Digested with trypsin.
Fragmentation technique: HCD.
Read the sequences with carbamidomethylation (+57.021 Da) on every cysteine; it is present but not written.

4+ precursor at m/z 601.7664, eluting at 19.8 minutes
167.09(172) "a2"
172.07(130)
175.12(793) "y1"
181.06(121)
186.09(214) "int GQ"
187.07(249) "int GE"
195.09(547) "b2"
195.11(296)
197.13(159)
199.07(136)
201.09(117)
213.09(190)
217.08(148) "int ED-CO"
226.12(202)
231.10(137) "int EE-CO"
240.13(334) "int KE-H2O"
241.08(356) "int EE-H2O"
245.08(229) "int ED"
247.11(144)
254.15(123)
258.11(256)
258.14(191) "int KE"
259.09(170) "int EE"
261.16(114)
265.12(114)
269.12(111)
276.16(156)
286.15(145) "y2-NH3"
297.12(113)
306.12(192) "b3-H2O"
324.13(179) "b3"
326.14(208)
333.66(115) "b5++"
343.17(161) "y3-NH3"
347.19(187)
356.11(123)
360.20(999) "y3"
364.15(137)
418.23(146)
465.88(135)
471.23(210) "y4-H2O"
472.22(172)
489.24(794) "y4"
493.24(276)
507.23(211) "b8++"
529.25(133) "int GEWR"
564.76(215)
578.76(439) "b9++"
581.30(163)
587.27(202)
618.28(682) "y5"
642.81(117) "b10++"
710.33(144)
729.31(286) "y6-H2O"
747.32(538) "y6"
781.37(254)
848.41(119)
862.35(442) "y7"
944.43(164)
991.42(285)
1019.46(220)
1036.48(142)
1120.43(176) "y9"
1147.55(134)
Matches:
#1 HGEWRPSYE(me)KEEDEEEGQR: 0.85
Precursor error: +0.1 ppm; Explained intensity: 61%; Observed mass: 2403.036 Da; Order not shown by the fragments: H1-G2, W4-R5, P6-Y8, G17-Q18